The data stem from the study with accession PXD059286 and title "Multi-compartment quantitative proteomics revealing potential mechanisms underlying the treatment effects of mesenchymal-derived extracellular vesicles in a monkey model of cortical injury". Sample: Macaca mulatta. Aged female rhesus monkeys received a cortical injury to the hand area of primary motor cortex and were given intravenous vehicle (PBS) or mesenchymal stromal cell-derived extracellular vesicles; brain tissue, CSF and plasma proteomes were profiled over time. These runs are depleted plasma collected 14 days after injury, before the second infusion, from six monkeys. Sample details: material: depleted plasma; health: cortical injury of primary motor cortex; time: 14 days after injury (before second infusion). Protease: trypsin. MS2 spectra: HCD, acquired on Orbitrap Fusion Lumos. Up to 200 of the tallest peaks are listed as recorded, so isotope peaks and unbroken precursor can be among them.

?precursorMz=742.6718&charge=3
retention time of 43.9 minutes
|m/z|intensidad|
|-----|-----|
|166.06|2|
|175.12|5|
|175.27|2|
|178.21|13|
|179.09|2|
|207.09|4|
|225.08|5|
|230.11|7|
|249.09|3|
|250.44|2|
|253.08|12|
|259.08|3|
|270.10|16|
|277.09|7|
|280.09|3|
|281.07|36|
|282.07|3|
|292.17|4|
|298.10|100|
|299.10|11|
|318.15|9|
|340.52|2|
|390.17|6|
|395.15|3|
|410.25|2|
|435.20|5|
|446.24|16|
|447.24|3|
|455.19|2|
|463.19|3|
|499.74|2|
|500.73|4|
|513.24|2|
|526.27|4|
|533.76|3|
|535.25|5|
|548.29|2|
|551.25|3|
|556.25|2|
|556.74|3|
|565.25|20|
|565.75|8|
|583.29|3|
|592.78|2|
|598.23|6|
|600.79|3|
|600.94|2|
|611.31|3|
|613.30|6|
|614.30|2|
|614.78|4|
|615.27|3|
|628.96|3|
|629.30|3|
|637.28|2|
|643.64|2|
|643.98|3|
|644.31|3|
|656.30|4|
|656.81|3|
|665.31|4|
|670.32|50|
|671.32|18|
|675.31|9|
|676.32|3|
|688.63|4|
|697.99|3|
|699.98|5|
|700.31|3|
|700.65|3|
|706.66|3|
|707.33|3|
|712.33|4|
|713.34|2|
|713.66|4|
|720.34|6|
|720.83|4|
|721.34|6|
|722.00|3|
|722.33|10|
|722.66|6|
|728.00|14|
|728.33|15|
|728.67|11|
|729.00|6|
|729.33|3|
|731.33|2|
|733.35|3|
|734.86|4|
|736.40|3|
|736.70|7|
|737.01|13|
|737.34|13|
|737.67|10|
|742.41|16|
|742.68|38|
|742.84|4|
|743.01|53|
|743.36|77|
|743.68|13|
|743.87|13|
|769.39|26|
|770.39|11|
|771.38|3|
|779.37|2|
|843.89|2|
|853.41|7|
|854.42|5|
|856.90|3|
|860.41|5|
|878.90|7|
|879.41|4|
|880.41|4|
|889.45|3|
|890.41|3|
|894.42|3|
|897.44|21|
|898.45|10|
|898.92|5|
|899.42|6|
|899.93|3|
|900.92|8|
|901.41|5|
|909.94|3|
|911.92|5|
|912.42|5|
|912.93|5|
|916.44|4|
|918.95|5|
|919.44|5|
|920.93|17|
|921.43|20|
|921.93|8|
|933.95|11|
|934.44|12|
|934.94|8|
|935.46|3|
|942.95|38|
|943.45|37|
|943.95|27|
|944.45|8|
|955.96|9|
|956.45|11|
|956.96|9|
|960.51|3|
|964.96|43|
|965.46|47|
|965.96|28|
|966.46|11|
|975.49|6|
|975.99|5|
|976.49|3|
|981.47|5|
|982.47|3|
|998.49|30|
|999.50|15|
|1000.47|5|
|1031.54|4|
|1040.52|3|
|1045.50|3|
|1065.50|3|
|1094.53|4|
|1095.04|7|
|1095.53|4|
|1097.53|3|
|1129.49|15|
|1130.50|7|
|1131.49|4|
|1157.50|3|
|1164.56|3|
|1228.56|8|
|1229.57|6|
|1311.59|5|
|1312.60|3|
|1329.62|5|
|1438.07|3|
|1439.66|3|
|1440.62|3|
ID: unassigned
Precursor neutral mass: 2224.994 Da